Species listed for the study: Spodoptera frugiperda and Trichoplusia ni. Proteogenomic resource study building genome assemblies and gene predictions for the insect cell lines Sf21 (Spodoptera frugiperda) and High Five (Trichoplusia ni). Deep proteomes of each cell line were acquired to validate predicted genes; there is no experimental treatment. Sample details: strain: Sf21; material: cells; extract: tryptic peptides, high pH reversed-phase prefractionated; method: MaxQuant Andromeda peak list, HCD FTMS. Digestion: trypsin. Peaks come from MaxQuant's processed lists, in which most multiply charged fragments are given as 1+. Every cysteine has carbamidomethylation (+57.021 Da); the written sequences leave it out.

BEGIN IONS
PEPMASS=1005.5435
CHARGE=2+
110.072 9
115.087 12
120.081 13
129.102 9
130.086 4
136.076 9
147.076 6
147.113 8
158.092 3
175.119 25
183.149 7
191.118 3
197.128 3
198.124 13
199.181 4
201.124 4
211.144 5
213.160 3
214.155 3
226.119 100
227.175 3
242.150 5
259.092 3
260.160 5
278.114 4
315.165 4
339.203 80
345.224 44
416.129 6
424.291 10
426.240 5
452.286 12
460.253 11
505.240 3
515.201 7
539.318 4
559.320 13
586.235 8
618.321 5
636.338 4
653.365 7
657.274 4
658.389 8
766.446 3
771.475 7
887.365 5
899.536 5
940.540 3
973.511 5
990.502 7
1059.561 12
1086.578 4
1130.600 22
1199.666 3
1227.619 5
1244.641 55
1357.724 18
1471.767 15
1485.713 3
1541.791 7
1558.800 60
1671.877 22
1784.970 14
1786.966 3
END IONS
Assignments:
m/z 175.12: y1
m/z 345.22: y3
m/z 460.25: y4
m/z 559.32: y5
m/z 658.39: y6
m/z 771.48: y7
m/z 899.54: y8
m/z 1059.56: y9
m/z 1130.60: y10
m/z 1244.64: y11
m/z 1357.72: y12
m/z 1471.77: y13
m/z 1558.80: y14
m/z 1671.88: y15
m/z 1784.97: y16
m/z 226.12: b2
m/z 339.20: b3
m/z 452.29: b4
m/z 539.32: b5
m/z 653.37: b6
m/z 766.45: b7
m/z 158.09: y1-NH3
m/z 1227.62: y11-NH3
m/z 636.34: b6-NH3
m/z 198.12: a2
m/z 424.29: a4
m/z 199.18: int LI-CO
m/z 201.12: int IS
m/z 213.16: int LV
m/z 214.16: int QL-CO
m/z 227.18: int LI
m/z 242.15: int QL
m/z 315.17: int ISN
Candidates:
#1 PQLISNINACQLVVDAVR, probability 0.99
Mods: only the fixed ones
Molecular formula: C86H148N26O27S
Monoisotopic mass: 2009.0728 Da
Mass error: -0.2 ppm
Bonds covered: 15 of 17
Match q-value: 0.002
Order not fixed by the main ion series: P1-Q2, A16-V17